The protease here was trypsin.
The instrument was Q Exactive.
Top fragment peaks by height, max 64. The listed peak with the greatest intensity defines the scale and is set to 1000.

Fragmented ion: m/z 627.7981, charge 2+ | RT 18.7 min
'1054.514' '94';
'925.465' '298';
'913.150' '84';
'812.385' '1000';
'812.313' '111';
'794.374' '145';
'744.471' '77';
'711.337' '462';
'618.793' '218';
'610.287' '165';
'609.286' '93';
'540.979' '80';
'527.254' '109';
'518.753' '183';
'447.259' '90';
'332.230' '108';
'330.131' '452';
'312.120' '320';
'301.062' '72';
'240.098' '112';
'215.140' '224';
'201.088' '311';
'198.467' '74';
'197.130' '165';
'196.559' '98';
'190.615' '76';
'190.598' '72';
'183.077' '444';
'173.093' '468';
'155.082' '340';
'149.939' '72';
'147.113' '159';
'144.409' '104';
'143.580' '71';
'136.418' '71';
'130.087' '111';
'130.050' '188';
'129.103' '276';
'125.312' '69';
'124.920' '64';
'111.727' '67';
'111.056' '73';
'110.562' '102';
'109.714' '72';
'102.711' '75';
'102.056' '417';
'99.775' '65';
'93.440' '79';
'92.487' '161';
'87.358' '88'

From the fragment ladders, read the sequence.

Precursor record: m/z 627.7981 | charge 2+ | neutral mass 1253.582 Da.

y ladder as read from the C-terminus, with water plus a proton (19.018) as the base:
y1 147.113: +128.095 = K
y3 332.230: +185.117 = possibly G + K (order not shown)
y4 447.259: +115.029 = D
y5 610.287: +163.028 = M(+31.99)
y6 711.337: +101.050 = T
y7 812.385: +101.048 = T
y8 925.465: +113.080 = L/I
y9 1054.514: +129.049 = E
Intact peptide (MH+) less the final y ion: 200.07 = possibly A + E (order not shown)

Beginning at a proton (1.007), read the b ions from the N-terminus:
b2 201.088: +200.081 = possibly A + E (order not shown)
b3 330.131: +129.043 = E

Reading, N- to C-terminus: [gap 200.081]ELTTM[+31.9898]D[gap 185.117]K (unresolved stretches are given as masses). L = Leu or Ile.

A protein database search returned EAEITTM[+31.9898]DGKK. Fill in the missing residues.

Gap 200.081 -> EA (200.080)
Gap 185.117 -> GK (185.116)
Whole peptide: calculated 1253.581 Da, measured 1253.582.

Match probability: 90%
Ion assignments: 147.113 y1 | 332.230 y3 | 447.259 y4 | 610.287 y5 | 711.337 y6 | 812.385 y7 | 925.465 y8 | 1054.514 y9 | 201.088 b2 | 330.131 b3 | 129.103 y1-H2O | 130.087 y1-NH3 | 794.374 y7-H2O | 518.753 y9-H2O++ | 183.077 b2-H2O | 312.120 b3-H2O | 102.056 a1 | 173.093 a2 | 618.793 prec-H2O++ | 197.130 int. IT-H2O | 215.140 int. IT